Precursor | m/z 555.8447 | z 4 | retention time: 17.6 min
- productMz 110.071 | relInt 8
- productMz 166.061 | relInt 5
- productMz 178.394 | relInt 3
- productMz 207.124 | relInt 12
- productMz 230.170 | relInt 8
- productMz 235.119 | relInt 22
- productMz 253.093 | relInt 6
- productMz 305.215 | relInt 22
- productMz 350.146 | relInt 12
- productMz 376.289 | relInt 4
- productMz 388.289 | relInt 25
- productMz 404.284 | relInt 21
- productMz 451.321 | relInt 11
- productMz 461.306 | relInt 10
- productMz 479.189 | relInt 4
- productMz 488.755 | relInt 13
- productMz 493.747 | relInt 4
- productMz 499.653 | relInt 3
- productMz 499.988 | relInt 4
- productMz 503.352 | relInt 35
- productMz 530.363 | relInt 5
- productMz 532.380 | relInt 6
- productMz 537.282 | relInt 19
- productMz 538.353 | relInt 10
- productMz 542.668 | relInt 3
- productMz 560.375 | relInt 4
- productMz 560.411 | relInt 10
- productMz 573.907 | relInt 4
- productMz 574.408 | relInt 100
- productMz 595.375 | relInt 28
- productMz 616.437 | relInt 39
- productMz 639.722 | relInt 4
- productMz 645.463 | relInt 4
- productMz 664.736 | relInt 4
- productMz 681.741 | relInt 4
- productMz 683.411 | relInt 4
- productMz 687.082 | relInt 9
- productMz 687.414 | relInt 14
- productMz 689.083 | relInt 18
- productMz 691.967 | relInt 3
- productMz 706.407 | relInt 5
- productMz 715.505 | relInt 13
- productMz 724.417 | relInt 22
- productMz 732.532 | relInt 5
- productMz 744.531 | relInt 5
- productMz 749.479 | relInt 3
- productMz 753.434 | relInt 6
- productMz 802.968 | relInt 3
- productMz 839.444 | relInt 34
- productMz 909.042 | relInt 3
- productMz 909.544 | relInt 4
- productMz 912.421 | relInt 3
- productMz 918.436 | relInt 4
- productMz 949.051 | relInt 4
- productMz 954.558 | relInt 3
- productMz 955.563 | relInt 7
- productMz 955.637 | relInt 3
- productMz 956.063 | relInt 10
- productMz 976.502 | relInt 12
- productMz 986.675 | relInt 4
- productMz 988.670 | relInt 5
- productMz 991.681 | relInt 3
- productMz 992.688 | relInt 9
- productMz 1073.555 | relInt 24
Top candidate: (tmtpro)-VVIVK(tmtpro)PHDEGSK(tmtpro) (almost certain)
Precursor error: +1.7 ppm | Explained intensity: 74% | Cleavages seen: 11 of 11
Peak assignments: imm(H) at 110.071, int. PH-CO at 207.124, int. PH at 235.119, int. HD at 253.093, cleaved tag at 305.215, int. PHD at 350.146, a1 at 376.289, b1 at 404.284, y1 at 451.321, b7+++ at 461.306, int. PHDE at 479.189, y6++ at 488.755, b8+++ at 499.653, b8+++ isotope at 499.988, b2 at 503.352, int. K(tmtpro)P at 530.363, int. VK(tmtpro) at 532.380, y7++ at 537.282, y2 at 538.353, b9+++ at 542.668, b5++ at 574.408, y3 at 595.375, b3 at 616.437, int. IVK(tmtpro) at 645.463, y4-H2O at 706.407, b4 at 715.505, y4 at 724.417, int. VIVK(tmtpro) at 744.531, y8++ at 753.434, y9++ at 802.968, y5 at 839.444, y11++ at 909.042, y11++ isotope at 909.544, y6 at 976.502, y7 at 1073.555

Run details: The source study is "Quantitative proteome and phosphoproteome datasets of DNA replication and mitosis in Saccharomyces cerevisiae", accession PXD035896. The specimen is from Saccharomyces cerevisiae. Recorded for this sample: strain: W303; material: cells; genotype: wild type; medium: YEPD (yeast extract, peptone, glucose); method: TMT isobaric labelling. Proteolysis: trypsin. Tandem mass spectra were obtained by HCD.